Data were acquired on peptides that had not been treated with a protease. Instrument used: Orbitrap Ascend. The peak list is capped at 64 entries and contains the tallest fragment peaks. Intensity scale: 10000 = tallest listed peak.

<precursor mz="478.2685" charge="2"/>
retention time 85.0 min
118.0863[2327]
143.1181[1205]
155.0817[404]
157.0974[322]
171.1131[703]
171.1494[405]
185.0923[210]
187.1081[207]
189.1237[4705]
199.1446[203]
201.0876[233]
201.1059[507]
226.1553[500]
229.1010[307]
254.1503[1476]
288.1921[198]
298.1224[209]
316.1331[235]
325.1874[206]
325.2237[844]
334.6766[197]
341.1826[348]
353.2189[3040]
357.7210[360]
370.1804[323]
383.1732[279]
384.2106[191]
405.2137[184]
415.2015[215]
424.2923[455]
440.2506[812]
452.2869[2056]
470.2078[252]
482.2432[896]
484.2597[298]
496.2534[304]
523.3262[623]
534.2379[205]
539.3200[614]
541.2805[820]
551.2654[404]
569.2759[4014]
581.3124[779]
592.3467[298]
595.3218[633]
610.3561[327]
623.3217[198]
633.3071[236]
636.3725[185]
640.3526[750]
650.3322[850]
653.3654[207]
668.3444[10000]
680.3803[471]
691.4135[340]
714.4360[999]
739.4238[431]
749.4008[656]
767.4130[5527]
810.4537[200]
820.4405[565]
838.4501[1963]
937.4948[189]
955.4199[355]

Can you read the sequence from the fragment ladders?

Converting the precursor at m/z 478.2685 (2+) to neutral mass gives 954.522 Da.

The y-ion series, read from the C-terminus, with a start of 19.018 (water plus a proton):
y1 118.0863: +99.0685 = V
y2 189.1237: +71.0374 = A
y3 288.1921: +99.0684 = V
Between the last y ion and the whole peptide (MH+): 667.34 = a stretch that the mass alone does not identify

We read the b series from the N-terminus, starting from a proton (1.007):
b2 185.0923: +184.0850 = a gap consistent with P + S
b3 316.1331: +131.0408 = M
b5 470.2078: +154.0747 = a gap consistent with G + P
b6 569.2759: +99.0681 = V
b7 668.3444: +99.0685 = V
b8 767.4130: +99.0686 = V
b9 838.4501: +71.0371 = A
Difference between MH+ less water and the last b ion: 99.07 = V

Together the steps give [184.0850 Da]M[154.0747 Da]VVVAV, with each open stretch written as its mass.

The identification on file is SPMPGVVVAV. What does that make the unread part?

184.0850 = SP (calculated 184.085)
154.0747 = PG (calculated 154.074)
Its calculated mass is 954.521 Da, and the precursor gives 954.522.

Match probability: 0.99
Labelled peaks:
b7: 668.34
b8: 767.41
y2: 189.12
b6: 569.28
internal PGVV: 353.22
y1: 118.09
internal PGVVV: 452.29
b9: 838.45
internal PGV: 254.15
internal PMPGV: 482.24
b7-H2O: 650.33
a6: 541.28
internal PMPGVV: 581.31
a7: 640.35
y2-H2O: 171.11
b8-H2O: 749.40
internal PGVVVA: 523.33
b9-H2O: 820.44
internal PM-CO: 201.11
internal VV-CO: 171.15
b6-H2O: 551.27
internal PG: 155.08
a2: 157.10
internal PM: 229.10
internal PMPG: 383.17
b5: 470.21
b3: 316.13
b2: 185.09
b3-H2O: 298.12
internal VV: 199.14
a9: 810.45
y3: 288.19